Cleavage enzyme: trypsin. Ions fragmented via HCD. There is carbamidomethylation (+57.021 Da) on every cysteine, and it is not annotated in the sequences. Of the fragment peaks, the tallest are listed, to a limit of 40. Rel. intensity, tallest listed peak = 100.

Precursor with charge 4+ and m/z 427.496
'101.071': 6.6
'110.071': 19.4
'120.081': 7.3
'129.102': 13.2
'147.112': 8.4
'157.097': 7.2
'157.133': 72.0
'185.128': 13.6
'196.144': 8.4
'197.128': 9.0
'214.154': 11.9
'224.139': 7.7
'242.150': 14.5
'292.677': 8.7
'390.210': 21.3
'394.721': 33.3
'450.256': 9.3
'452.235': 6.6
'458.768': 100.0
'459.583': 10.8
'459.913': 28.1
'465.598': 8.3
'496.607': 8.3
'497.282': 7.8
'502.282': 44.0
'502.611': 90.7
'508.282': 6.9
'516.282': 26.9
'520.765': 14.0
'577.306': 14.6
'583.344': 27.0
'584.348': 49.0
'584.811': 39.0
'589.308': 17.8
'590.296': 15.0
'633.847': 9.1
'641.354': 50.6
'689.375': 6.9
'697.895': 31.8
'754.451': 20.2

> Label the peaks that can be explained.
147.11 is y1 +K, 458.77 is y7++, 516.28 is y8++ +D, 584.81 is y9++ +H, 390.21 is y9+++, 641.35 is y10++ +L, 697.90 is y11++ +L, 465.60 is y11+++, 508.28 is y12+++ +Q, 185.13 is b2 +AL, 129.10 is y1-H2O, 450.26 is y7-NH3++, 689.38 is y11-NH3++, 157.13 is a2, 214.15 is LQ-CO internal, 242.15 is LQ internal, 101.07 is immonium Q, 110.07 is immonium H

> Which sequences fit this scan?
- ALQLLHDIREQSRK: 0.99

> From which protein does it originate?
Citron Rho-interacting kinase (CIT, O14578), residues 535 to 548.